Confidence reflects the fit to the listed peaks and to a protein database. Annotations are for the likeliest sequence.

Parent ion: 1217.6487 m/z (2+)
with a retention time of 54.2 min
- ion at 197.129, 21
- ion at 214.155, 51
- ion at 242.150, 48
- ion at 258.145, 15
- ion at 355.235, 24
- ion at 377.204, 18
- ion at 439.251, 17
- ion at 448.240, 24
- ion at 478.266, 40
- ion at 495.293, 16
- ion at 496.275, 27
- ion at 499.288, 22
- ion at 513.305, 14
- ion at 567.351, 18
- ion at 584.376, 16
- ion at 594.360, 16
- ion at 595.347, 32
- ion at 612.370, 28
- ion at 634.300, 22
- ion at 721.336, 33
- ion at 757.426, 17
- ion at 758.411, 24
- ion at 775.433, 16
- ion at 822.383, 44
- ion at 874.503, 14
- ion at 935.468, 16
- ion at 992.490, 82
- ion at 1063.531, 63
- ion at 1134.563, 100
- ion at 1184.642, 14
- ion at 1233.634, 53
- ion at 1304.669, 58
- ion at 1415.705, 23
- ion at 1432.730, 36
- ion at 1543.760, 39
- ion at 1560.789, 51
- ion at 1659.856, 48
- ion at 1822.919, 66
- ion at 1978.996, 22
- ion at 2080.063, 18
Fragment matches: 214.155 -> a2 | 242.150 -> b2 | 258.145 -> y2-H2O | 355.235 -> b3 | 377.204 -> y3 | 439.251 -> b4-NH3 | 448.240 -> y4 | 495.293 -> b5-H2O | 496.275 -> b5-NH3 | 513.305 -> b5 | 584.376 -> a6 | 594.360 -> b6-H2O | 595.347 -> b6-NH3 | 612.370 -> b6 | 634.300 -> y6 | 721.336 -> y7 | 757.426 -> b7-H2O | 758.411 -> b7-NH3 | 775.433 -> b7 | 822.383 -> y8 | 874.503 -> b8 | 935.468 -> y9 | 992.490 -> y10 | 1063.531 -> y11 | 1134.563 -> y12 | 1184.642 -> b11-NH3 | 1233.634 -> y13 | 1304.669 -> y14 | 1415.705 -> y15-NH3 | 1432.730 -> y15 | 1543.760 -> y16-NH3 | 1560.789 -> y16 | 1659.856 -> y17 | 1822.919 -> y18 | 1978.996 -> y20 | 2080.063 -> y21
Proposed peptide: QILTGVYVQQAVAAGLTSGEATEK - 99%
Mass error: +3.2 ppm | Backbone bonds with an ion: 19 of 23 | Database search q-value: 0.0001 | From protein: Alkaline phosphatase (MXAN_1389, Q1DCH7) | Residues: 419-442 | Organism: Myxococcus xanthus | Order taken from the database: Q1-I2, G19-E20, T22-K24

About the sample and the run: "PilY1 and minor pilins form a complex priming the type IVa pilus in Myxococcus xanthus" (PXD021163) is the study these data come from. The biological source of the sample is Myxococcus xanthus DK 1622. The proteins had been digested by trypsin. Spectra were acquired on Q Exactive.